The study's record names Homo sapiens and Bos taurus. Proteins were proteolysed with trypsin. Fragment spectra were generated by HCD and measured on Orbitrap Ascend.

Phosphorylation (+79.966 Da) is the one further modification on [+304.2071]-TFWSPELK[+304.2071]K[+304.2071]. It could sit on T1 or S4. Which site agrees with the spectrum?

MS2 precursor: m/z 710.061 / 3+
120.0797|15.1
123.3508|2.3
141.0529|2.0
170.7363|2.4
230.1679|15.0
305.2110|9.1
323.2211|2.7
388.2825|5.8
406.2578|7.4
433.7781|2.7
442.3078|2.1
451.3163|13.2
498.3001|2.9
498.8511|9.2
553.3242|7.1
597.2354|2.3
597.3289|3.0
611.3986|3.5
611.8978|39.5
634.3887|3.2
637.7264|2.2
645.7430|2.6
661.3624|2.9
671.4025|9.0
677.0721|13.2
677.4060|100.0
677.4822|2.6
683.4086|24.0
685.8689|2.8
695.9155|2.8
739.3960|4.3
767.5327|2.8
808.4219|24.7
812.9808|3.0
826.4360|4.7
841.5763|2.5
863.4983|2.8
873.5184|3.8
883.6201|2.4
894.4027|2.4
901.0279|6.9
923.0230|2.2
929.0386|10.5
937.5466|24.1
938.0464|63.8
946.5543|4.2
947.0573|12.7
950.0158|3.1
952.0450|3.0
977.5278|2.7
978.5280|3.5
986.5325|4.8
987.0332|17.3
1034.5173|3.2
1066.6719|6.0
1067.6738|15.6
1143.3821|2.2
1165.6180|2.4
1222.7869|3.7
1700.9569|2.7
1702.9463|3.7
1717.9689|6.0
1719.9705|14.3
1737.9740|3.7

Ion evidence (b1 at 406.2578, b2 at 553.3242 and b3 at 739.3960) fits S4, not T1. S4 carries the modification: [+304.2071]-TFWS[+79.9663]PELK[+304.2071]K[+304.2071].

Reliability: secure
Fragment matches: [(120.0797, "immonium F"), (305.2110, "whole tag"), (406.2578, "b1"), (442.3078, "y2^2"), (451.3163, "y1"), (498.8511, "y3^2"), (553.3242, "b2"), (611.8978, "y5^2"), (677.4060, "precursor-H3PO4^3"), (739.3960, "b3"), (808.4219, "b4-H3PO4"), (812.9808, "y8-H3PO4^2"), (883.6201, "y2"), (1034.5173, "b6-H3PO4"), (1222.7869, "y5")]